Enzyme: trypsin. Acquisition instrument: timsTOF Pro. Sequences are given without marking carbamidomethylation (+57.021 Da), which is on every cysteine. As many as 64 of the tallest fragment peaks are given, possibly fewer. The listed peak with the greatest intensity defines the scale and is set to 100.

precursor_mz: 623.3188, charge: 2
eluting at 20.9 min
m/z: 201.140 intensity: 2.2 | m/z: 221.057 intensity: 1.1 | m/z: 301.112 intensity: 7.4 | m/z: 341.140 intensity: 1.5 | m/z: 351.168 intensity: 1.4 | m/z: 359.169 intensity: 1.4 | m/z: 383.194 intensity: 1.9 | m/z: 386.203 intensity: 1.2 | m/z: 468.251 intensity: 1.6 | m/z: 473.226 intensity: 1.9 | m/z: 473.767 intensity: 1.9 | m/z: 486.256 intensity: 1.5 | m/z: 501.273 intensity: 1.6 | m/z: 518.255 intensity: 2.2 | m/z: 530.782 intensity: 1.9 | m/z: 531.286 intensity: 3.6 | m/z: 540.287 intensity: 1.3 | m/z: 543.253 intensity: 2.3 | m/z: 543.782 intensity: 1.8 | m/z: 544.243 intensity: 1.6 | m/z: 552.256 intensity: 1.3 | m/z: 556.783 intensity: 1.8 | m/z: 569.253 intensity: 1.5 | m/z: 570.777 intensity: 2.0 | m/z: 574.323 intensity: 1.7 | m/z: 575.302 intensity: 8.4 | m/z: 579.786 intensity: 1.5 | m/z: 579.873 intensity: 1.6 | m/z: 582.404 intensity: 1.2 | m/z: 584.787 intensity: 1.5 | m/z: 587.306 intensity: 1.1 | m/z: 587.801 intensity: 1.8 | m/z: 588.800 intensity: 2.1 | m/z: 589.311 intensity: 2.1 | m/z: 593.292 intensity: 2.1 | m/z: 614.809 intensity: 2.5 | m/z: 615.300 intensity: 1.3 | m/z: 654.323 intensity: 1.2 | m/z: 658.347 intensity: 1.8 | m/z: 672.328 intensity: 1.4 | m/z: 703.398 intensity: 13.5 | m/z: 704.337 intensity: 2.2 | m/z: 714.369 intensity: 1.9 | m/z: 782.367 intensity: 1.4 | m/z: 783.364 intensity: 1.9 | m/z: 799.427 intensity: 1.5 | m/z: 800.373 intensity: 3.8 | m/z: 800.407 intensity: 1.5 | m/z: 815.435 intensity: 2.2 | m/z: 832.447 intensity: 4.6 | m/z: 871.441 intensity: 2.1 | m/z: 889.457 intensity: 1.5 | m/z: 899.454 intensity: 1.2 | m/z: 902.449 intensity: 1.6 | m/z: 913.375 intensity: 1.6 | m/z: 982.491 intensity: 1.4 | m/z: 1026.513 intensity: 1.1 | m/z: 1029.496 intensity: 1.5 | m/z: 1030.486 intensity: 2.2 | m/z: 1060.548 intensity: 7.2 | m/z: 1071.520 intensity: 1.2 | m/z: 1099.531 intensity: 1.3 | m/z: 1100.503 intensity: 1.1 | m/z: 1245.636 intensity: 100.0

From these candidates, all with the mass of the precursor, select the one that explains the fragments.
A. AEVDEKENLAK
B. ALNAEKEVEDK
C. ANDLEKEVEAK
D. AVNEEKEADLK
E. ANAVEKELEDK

C; ANDLEKEVEAK. The b and y ion matches total 4 for A, 2 for B, 10 for C, 6 for D and 4 for E.

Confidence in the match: 99%
Interpreted peaks: b3 301.11; internal DLEK 486.26; y9²⁺ 530.78; y5 575.30; y10²⁺ 587.80; prec-NH3²⁺ 614.81; y6 703.40; b7-H2O 782.37; b7-NH3 783.36; b7 800.37; y7 832.45; b8 899.45; y9 1060.55; b10 1099.53; prec 1245.64